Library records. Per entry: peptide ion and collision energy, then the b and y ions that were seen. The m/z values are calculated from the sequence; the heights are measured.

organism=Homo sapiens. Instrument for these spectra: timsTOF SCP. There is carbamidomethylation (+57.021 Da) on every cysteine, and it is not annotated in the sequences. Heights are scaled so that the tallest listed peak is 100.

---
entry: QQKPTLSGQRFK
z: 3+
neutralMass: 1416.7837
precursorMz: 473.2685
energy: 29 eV
mz: [294.181, 361.701, 418.243, 450.282, 468.767, 517.293, 578.341, 581.341, 583.320, 635.362, 636.346, 722.394, 783.436, 835.478, 936.526, 1033.579]
I: [100, 48, 19, 29, 67, 80, 25, 50, 47, 76, 47, 89, 32, 62, 21, 27]
ion: ["y2", "y6++", "y7++", "y3", "y8++", "y9++", "y4", "y10++", "b5", "y5", "b11++", "y6", "b7", "y7", "y8", "y9"]

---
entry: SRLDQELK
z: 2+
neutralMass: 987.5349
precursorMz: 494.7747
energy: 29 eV
mz: [244.140, 260.197, 389.239, 472.251, 517.298, 600.310, 729.353, 745.409, 842.437, 901.510]
I: [41, 53, 36, 48, 4, 75, 100, 23, 32, 36]
ion: ["b2", "y2", "y3", "b4", "y4", "b5", "b6", "y6", "b7", "y7"]

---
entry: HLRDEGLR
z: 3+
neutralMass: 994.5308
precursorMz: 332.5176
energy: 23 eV
mz: [251.150, 288.203, 326.164, 345.224, 354.675, 373.201, 429.743, 474.267, 589.294, 651.321, 708.342]
I: [11, 24, 25, 26, 19, 39, 100, 32, 34, 24, 9]
ion: ["b2", "y2", "b5++", "y3", "b6++", "y6++", "y7++", "y4", "y5", "b5", "b6"]

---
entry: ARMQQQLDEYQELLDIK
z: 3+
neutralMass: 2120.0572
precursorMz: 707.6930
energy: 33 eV
mz: [260.197, 308.155, 359.186, 372.185, 375.224, 428.727, 429.750, 486.240, 487.245, 488.308, 511.282, 550.761, 601.392, 615.303, 632.293, 689.859, 696.322, 730.435, 743.362, 760.844, 817.386, 856.446, 858.493, 971.473, 1021.556, 1100.515, 1150.599, 1265.626]
I: [44, 54, 42, 73, 100, 82, 76, 80, 54, 76, 86, 81, 30, 73, 77, 53, 60, 73, 17, 38, 79, 57, 59, 51, 45, 32, 49, 57]
ion: ["y2", "b5++", "b3", "b6++", "y3", "b7++", "y7++", "b8++", "b4", "y4", "y8++", "b9++", "y5", "b5", "b10++", "y11++", "b11++", "y6", "b6", "b12++", "b13++", "b7", "y7", "b8", "y8", "b9", "y9", "y10"]

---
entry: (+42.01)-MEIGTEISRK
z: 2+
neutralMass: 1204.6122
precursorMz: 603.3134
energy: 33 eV
mz: [303.101, 390.246, 416.185, 473.206, 503.330, 574.254, 632.373, 733.420, 790.442, 903.526, 1032.568, 1059.514]
I: [55, 59, 26, 20, 19, 27, 35, 38, 100, 27, 24, 32]
ion: ["b2", "y3", "b3", "b4", "y4", "b5", "y5", "y6", "y7", "y8", "y9", "b9"]

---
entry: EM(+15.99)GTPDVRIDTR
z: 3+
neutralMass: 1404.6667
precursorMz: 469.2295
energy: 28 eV
mz: [276.167, 330.693, 334.107, 380.227, 435.154, 437.741, 486.267, 504.278, 536.791, 565.302, 647.234]
I: [100, 34, 26, 94, 29, 53, 32, 45, 28, 83, 12]
ion: ["y2", "y5++", "b3", "y6++", "b4", "y7++", "y8++", "y4", "y9++", "y10++", "b6"]

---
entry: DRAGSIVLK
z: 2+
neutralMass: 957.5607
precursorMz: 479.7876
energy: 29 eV
mz: [260.197, 272.135, 359.265, 487.226, 559.381, 600.310, 687.440, 699.378, 812.462]
I: [65, 18, 21, 45, 22, 100, 20, 54, 24]
ion: ["y2", "b2", "y3", "b5", "y5", "b6", "y7", "b7", "b8"]

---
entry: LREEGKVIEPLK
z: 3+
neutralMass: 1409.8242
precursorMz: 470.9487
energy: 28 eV
mz: [357.250, 399.235, 406.735, 463.277, 486.292, 527.798, 528.278, 576.325, 585.299, 599.376, 632.867, 698.445, 713.394, 812.462]
I: [52, 63, 100, 93, 18, 57, 38, 67, 74, 35, 70, 62, 56, 24]
ion: ["y3", "b3", "b7++", "b8++", "y4", "b9++", "b4", "b10++", "b5", "y5", "b11++", "y6", "b6", "b7"]

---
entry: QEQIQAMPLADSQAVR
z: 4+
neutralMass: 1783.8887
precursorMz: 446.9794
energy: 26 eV
mz: [499.251, 560.315, 627.310, 675.342, 698.347, 746.379, 829.387]
I: [97, 98, 59, 100, 98, 53, 74]
ion: ["b4", "y5", "b5", "y6", "b6", "y7", "b7"]

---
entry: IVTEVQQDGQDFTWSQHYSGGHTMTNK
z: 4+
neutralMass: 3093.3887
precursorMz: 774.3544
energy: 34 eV
mz: [314.207, 362.203, 443.250, 493.244, 542.318, 548.248, 594.292, 616.777, 670.377, 724.323, 798.436, 817.362, 845.393, 867.886, 913.463, 932.425, 941.420, 970.484, 998.934, 1000.461, 1091.474, 1148.987]
I: [50, 29, 100, 49, 91, 40, 21, 49, 37, 65, 20, 45, 30, 54, 63, 41, 91, 22, 56, 56, 41, 35]
ion: ["b3", "y3", "b4", "y4", "b5", "y10++", "y5", "y11++", "b6", "y13++", "b7", "y14++", "y8", "y15++", "b8", "y9", "y16++", "b9", "y17++", "b17++", "y19++", "y20++"]